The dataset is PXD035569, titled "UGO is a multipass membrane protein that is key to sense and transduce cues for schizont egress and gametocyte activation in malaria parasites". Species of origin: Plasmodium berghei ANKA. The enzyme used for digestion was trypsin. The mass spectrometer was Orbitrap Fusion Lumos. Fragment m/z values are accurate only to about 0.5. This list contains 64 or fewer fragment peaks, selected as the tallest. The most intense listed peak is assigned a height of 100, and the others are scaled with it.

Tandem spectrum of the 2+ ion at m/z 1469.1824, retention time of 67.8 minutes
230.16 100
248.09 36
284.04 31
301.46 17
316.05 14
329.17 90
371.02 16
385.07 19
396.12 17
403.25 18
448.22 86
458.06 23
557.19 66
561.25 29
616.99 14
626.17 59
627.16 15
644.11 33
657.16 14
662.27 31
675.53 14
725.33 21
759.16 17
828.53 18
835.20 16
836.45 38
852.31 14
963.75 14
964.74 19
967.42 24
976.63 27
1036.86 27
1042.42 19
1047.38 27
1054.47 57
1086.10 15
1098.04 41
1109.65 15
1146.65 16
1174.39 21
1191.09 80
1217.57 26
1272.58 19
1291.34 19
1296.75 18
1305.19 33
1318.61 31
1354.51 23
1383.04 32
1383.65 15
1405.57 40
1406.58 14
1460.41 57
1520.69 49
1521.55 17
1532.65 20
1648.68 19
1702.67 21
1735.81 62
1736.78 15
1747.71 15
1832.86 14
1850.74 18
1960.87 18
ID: (cam)-DGVLDSVTDQDSKDSTYSMSSTLSLTK - 60% or D(cam)GVLDSVTDQDSKDSTYSMSSTLSLTK - 25%
Too few site-determining ions to place the modification firmly.
Precursor neutral mass: 2936.350 Da
Peaks accounted for, assuming the first: 248.09 -> y2 | 448.22 -> y4 | 561.25 -> y5 | 662.27 -> y6 | 836.45 -> y8 | 967.42 -> y9 | 1054.47 -> y10 | 1217.57 -> y11 | 1318.61 -> y12 | 1405.57 -> y13 | 1520.69 -> y14 | 1648.68 -> y15 | 1735.81 -> y16 | 1850.74 -> y17 | 1047.38 -> y19 2+ | 1098.04 -> y20 2+ | 1191.09 -> y22 2+ | 1305.19 -> y24 2+ | 1354.51 -> y25 2+ | 1383.04 -> y26 2+ | 230.16 -> b2 | 329.17 -> b3 | 557.19 -> b5 | 644.11 -> b6 | 1532.65 -> b14 | 1832.86 -> y17-H2O | 1960.87 -> y18-H2O | 626.17 -> b6-H2O | 725.33 -> b7-H2O | 1272.58 -> b12-NH3 | 1702.67 -> b16-H2O | 1174.39 -> a11 | 1460.41 -> prec-H2O 2+ | 627.16 -> b6-H2O 13C | 1406.58 -> y13 13C | 1521.55 -> y14 13C | 1736.78 -> y16 13C